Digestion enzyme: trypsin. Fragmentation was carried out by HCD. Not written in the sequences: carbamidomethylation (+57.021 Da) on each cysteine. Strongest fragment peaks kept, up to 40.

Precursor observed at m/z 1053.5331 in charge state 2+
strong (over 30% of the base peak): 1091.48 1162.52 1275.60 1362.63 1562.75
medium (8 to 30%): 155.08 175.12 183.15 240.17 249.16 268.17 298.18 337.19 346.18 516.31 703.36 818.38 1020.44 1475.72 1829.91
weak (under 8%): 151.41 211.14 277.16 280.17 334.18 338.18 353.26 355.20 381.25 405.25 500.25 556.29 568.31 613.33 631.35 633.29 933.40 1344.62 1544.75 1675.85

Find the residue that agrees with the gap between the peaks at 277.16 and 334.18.
Subtraction gives 57.02, which matches the residue mass of glycine (G) (57.02).

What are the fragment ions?
- y12, 1362.63
- y10, 1162.52
- y14, 1562.75
- y9, 1091.48
- y11, 1275.60
- y13, 1475.72
- PI-CO internal, 183.15
- y5, 703.36
- y8, 1020.44
- y6, 818.38
- a2, 249.16
- y17, 1829.91
- GP internal, 155.08
- y1, 175.12
- LGP internal, 268.17
- PIS internal, 298.18
- PIS-H2O internal, 280.17
- b2, 277.16
- y2, 338.18
- GPIS internal, 355.20
- y15, 1675.85
- y4, 556.29
- y12-H2O, 1344.62
- b6-H2O, 613.33
- b6, 631.35
- PI internal, 211.14
- b3, 334.18
- LGPI internal, 381.25
- y14-H2O, 1544.75

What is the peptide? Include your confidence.
  YLGPISISIAASDDFAFYR	0.99

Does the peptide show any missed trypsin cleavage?
There are none.

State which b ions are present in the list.
b2, b3 and b6.

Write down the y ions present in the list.
y1, y2, y4, y5, y6, y8, y9, y10, y11, y12, y13, y14, y15 and y17.

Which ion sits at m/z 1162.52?
The ion observed at m/z 1162.52 is y10. It represents the last 10 residues (AASDDFAFYR), charge 1+.